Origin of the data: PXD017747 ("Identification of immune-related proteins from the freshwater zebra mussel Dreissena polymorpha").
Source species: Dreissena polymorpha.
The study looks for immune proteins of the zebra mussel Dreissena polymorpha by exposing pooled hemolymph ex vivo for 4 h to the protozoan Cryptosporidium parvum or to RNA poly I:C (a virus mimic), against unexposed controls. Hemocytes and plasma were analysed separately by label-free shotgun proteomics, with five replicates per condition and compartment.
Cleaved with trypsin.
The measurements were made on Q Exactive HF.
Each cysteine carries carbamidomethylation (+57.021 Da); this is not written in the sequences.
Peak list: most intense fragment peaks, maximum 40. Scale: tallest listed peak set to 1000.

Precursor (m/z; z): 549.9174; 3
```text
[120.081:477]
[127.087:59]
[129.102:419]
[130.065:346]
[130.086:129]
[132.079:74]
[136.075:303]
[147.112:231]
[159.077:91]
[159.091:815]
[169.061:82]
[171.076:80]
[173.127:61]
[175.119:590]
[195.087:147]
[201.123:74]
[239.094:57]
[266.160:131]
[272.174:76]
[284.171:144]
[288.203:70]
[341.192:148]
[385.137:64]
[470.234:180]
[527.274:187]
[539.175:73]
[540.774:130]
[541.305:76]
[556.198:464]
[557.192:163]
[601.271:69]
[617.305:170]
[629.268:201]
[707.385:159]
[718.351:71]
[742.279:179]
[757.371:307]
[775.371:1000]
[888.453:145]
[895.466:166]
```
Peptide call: QGDTGDWIGTFEGHK, 99%
Modified residues: none
Elemental formula: C72H102N20O25
Theoretical neutral mass: 1646.7325 Da
Precursor mass error: -1.3 ppm
Explained intensity: 61%
Bond coverage: 8 of 14
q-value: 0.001
Precursor neutral mass: 1646.730 Da
Order not shown by the fragments: Q1-W7
Assigned peaks: y1 147.112 | y2 284.171 | y3 341.192 | y4 470.234 | y5 617.305 | y6 718.351 | y7 775.371 | y8 888.453 | y1-H2O 129.102 | y1-NH3 130.086 | y2-H2O 266.160 | b2-NH3 169.061 | b4-NH3 385.137 | b6-H2O 556.198 | b7-H2O 742.279 | internal-TG 159.077 | internal-GH 195.087 | imm(F) 120.081 | imm(W) 159.091